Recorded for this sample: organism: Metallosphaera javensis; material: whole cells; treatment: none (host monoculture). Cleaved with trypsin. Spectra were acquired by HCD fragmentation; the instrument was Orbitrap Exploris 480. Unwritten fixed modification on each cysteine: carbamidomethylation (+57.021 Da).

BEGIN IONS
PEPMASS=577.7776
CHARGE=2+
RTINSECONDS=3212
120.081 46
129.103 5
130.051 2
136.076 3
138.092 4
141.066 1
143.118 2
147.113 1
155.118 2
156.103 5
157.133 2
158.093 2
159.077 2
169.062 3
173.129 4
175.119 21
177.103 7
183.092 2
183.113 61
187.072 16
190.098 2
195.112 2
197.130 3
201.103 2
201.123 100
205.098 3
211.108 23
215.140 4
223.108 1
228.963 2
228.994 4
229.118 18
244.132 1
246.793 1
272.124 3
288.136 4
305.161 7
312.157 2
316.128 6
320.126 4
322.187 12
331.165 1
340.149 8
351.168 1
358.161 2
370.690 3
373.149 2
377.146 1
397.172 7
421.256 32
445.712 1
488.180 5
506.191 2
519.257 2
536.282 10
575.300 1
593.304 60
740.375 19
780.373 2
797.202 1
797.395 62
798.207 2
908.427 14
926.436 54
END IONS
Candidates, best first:
1. EVEGFGDVFR (99%)
Modifications: none | Molecular formula: C52H75N13O17 | Calculated monoisotopic mass: 1153.5404 Da | Mass error: +0.2 ppm | Share of listed intensity explained: 79% | Bonds covered: 8 of 9 | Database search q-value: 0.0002 | Neutral mass: 1153.541 Da | Stretches of unproven order: E1-V2
Interpreted peaks: 175.12 y1 | 322.19 y2 | 421.26 y3 | 536.28 y4 | 593.30 y5 | 740.38 y6 | 370.69 y6++ | 797.40 y7 | 926.44 y8 | 229.12 b2 | 358.16 b3 | 158.09 y1-NH3 | 305.16 y2-NH3 | 519.26 y4-NH3 | 575.30 y5-H2O | 780.37 y7-NH3 | 908.43 y8-H2O | 211.11 b2-H2O | 340.15 b3-H2O | 397.17 b4-H2O | 201.12 a2 | 159.08 EG-CO internal | 169.06 EG-H2O internal | 177.10 GF-CO internal | 187.07 EG internal | 205.10 GF internal | 272.12 GDV internal | 320.13 FGD internal | 377.15 GFGD internal | 120.08 imm. F